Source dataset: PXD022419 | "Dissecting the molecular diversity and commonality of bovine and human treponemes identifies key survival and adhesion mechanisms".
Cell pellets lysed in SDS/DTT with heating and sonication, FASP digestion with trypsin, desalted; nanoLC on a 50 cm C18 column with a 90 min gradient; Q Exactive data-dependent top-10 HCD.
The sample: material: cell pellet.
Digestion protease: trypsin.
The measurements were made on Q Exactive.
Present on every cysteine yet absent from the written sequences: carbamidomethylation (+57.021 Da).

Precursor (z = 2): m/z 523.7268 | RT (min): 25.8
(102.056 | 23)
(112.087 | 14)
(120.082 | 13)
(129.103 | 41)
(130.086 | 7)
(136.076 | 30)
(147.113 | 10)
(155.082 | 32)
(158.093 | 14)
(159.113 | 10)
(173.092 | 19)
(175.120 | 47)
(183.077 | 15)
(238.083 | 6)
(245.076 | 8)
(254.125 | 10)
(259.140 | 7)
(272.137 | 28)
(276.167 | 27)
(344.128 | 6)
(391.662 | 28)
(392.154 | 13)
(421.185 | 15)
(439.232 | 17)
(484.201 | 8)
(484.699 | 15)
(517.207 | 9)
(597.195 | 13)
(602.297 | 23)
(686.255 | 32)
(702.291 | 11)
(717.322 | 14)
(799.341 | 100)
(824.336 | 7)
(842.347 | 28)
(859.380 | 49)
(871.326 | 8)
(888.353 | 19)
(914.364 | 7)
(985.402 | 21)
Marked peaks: 175.12: y1 +R, 276.17: y2 +T, 439.23: y3 +Y, 602.30: y4 +Y, 717.32: y5 +D, 158.09: y1-NH3, 259.14: y2-NH3, 183.08: b2-H2O, 102.06: a1, 173.09: a2, 112.09: imm R-NH3, 136.08: imm Y
Match: EAEDYYTR
Confidence: 0.99
Close rivals: none
Formula: C45H63N11O18; Error: +3.6 ppm; Matched intensity: 31%; Cleavages seen: 5 of 7; From protein: Uncharacterized protein (HMPREF9195_01049, A0AA87TF90); Neutral mass: 1045.439 Da